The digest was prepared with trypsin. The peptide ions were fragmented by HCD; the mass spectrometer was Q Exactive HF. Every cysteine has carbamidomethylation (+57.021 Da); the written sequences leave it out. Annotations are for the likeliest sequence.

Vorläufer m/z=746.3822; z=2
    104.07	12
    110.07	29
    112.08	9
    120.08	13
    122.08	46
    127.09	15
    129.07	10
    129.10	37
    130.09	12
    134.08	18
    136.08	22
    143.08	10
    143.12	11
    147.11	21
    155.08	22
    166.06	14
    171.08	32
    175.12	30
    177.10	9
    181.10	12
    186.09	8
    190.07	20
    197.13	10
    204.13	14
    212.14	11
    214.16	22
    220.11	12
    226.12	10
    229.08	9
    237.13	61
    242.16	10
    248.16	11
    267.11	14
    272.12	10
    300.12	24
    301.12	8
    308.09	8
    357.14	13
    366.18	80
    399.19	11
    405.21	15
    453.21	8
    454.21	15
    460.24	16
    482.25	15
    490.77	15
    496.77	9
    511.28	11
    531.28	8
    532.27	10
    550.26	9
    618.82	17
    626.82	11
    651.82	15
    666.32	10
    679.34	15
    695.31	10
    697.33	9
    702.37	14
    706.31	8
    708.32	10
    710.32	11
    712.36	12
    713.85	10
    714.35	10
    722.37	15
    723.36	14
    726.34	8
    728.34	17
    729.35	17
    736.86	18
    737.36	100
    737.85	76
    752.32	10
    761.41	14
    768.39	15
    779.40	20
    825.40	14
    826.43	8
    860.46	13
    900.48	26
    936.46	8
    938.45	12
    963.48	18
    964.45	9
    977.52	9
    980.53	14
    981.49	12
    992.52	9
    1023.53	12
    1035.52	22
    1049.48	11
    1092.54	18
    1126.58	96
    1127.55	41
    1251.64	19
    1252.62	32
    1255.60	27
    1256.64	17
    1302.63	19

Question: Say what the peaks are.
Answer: 175.12: y1 +R; 405.21: y3 +ET; 900.48: y8; 1126.58: y10 +PE; 1255.60: y11 +E; 237.13: b2 +VH; 366.18: b3 +E; 110.07: immonium H

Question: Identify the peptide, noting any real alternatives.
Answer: VHEPEPTPTVETR
Probability: 0.99